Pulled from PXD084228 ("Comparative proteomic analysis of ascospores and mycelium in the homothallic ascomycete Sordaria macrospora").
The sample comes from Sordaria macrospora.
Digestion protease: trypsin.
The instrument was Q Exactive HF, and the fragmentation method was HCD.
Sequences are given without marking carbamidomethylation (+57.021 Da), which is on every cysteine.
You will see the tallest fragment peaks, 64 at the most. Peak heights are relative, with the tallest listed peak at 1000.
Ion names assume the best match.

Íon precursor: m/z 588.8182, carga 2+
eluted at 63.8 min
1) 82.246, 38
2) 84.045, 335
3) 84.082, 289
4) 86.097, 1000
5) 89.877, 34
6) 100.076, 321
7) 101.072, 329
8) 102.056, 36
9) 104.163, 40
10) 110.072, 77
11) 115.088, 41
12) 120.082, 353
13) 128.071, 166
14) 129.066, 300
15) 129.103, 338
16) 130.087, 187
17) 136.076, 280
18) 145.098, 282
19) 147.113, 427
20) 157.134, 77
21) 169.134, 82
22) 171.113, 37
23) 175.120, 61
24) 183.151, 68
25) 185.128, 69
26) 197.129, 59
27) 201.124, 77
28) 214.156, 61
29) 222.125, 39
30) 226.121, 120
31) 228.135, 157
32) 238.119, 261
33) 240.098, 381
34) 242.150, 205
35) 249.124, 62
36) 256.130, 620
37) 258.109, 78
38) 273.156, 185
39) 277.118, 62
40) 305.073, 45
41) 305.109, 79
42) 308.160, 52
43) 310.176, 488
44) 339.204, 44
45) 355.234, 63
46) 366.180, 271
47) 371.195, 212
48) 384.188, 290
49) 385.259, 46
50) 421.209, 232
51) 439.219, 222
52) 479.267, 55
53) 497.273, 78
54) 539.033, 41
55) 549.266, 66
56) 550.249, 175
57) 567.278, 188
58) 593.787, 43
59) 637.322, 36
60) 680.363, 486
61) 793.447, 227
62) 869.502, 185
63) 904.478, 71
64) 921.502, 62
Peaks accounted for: y1 +K = 147.113 | y2 +Y = 310.176 | y3 +E = 439.219 | y4 +Q = 567.278 | y5 +L = 680.363 | y6 +I = 793.447 | y7 +Q = 921.502 | b1 +[+27.9949]-V = 128.071 | b2 +Q = 256.130 | b3 +Q = 384.188 | b4 +I = 497.273 | y1-H2O = 129.103 | y1-NH3 = 130.087 | y3-H2O = 421.209 | y4-H2O = 549.266 | y4-NH3 = 550.249 | y7-NH3 = 904.478 | b2-H2O = 238.119 | b3-H2O = 366.180 | b4-H2O = 479.267 | a1 = 100.076 | a2 = 228.135 | internal QI-CO = 214.156 | internal QE-H2O = 240.098 | internal QI = 242.150 | internal QE = 258.109 | internal QIL = 355.234 | internal LQE = 371.195 | imm E-H2O = 84.045 | imm K-NH3 = 84.082 | imm L/I = 86.097 | imm Q = 101.072 | imm E = 102.056 | imm Y = 136.076
Peptide: [+27.9949]-VQQILQEYK - 90%
Molecular formula: C53H85N13O17
Monoisotopic mass: 1175.6186 Da
Precursor error: +2.7 ppm
Intensity explained: 76%
Bonds covered: 8 of 8
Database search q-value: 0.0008
Protein's organism: Sordaria macrospora
Observed mass: 1175.622 Da
Order not shown by the fragments: none